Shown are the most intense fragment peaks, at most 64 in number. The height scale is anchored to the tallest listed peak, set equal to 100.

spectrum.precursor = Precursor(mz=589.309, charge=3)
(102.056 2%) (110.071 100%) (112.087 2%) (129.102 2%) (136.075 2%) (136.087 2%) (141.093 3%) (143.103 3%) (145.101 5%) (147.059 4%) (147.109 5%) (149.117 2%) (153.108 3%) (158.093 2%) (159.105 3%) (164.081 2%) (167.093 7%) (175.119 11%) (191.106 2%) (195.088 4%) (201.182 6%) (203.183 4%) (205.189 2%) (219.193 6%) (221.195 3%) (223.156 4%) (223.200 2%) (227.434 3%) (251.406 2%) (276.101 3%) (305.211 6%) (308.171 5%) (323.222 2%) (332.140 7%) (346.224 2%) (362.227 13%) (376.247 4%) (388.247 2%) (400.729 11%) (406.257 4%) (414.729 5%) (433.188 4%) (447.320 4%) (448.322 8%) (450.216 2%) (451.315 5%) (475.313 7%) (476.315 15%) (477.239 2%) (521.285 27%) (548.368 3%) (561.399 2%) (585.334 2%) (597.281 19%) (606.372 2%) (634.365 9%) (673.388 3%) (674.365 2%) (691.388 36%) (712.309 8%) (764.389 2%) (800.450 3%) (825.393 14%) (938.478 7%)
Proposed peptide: [+304.2054]-TDLGHILDFTC[+71.0371]R
Conf.: favoured, 75%
Not ruled out: none of these (outside chance, 25%)
Marked peaks:
* 110.07 = immonium H
* 112.09 = immonium R-17
* 158.09 = y1-17
* 167.09 = internal GH-28
* 175.12 = y1
* 195.09 = internal GH
* 276.10 = internal TC[+71.0371]
* 305.21 = intact tag
* 308.17 = internal LGH
* 332.14 = y2-17
* 406.26 = b1
* 414.73 = b5(2+)
* 433.19 = y3-17
* 450.22 = y3
* 521.29 = b2
* 585.33 = b8(2+)
* 597.28 = y4
* 606.37 = a3
* 634.37 = b3
* 673.39 = b4-18
* 691.39 = b4
* 712.31 = y5
* 825.39 = y6
* 938.48 = y7

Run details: The biological source of the sample is Capra hircus. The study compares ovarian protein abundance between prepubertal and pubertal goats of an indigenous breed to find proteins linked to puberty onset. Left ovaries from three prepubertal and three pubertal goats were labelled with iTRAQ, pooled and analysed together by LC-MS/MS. The enzyme used for digestion was trypsin. Mass spectrometer used: Q Exactive HF.